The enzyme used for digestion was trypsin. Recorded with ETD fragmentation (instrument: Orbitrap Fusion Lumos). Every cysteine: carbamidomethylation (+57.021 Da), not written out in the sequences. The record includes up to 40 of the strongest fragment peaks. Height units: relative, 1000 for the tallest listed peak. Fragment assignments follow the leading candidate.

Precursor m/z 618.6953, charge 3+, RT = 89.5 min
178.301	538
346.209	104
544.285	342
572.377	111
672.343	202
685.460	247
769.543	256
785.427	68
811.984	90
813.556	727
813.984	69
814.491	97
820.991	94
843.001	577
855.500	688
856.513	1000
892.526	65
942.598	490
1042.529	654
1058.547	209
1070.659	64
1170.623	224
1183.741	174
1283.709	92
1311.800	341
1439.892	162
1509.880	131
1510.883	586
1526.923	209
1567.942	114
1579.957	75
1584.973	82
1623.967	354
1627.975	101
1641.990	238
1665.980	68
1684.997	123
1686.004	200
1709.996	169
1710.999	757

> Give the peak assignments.
1058.547 → y10
544.285 → z6
672.343 → z7 +Q
785.427 → z8 +I
1042.529 → z10 +EQ
1170.623 → z11 +K
1283.709 → z12 +L
1509.880 → z14 +LI
811.984 → z15²⁺ +I
1709.996 → z16 +S
855.500 → z16²⁺
346.209 → c3 +QSI
572.377 → c5 +LI
685.460 → c6 +L
813.556 → c7 +K
942.598 → c8 +E
1070.659 → c9 +Q
1183.741 → c10 +I
1311.800 → c11 +Q
1439.892 → c12 +K
1526.923 → c13 +S
1627.975 → c14 +T
814.491 → c14²⁺
1684.997 → c15 +G
843.001 → c15²⁺
1510.883 → z14+H
1623.967 → z15+H
1710.999 → z16+H
1686.004 → c15 isotope

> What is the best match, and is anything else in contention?
QSILILKEQIQKSTGAP (99%)

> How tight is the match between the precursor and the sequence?
+1.0 ppm, based on a calculated m/z of 618.6947.

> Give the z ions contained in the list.
z6, z7, z8, z10, z11, z12, z14, z15 and z16.